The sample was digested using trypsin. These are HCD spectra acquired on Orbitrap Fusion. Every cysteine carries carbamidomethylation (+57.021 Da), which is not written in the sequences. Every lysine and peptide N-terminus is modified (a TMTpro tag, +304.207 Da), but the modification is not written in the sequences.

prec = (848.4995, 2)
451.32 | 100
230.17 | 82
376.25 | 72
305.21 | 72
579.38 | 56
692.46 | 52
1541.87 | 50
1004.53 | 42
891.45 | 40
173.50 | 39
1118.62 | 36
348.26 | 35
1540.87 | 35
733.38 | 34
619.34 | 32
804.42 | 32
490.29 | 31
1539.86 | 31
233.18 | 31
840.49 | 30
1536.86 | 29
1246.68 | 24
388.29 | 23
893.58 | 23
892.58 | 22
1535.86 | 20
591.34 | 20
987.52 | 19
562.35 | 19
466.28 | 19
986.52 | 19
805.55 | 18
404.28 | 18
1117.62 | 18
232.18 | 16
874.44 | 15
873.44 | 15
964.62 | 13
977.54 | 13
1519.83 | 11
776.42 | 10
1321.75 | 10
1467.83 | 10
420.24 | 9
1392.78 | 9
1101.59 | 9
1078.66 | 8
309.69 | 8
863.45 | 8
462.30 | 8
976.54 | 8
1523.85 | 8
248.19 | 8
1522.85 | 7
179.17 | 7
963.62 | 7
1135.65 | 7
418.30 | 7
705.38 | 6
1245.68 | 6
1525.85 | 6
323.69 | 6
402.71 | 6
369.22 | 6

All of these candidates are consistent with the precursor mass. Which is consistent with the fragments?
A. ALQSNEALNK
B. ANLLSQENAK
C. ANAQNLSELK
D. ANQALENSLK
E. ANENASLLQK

Answer: E
b and y ions matched: 3 for A, 4 for B, 5 for C, 5 for D and 15 for E.

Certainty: firm, 99%
Assignments:
mz,ion
451.32,y1
579.38,y2
692.46,y3
805.55,y4
892.58,y5
963.62,y6
376.25,b1
490.29,b2
619.34,b3
733.38,b4
804.42,b5
891.45,b6
1004.53,b7
1117.62,b8
1245.68,b9
562.35,y2-NH3
873.44,b6-H2O
986.52,b7-H2O
348.26,a1
462.30,a2
591.34,a3
705.38,a4
776.42,a5
863.45,a6
976.54,a7
305.21,tag ion
874.44,b6-H2O isotope
893.58,y5 isotope
987.52,b7-H2O isotope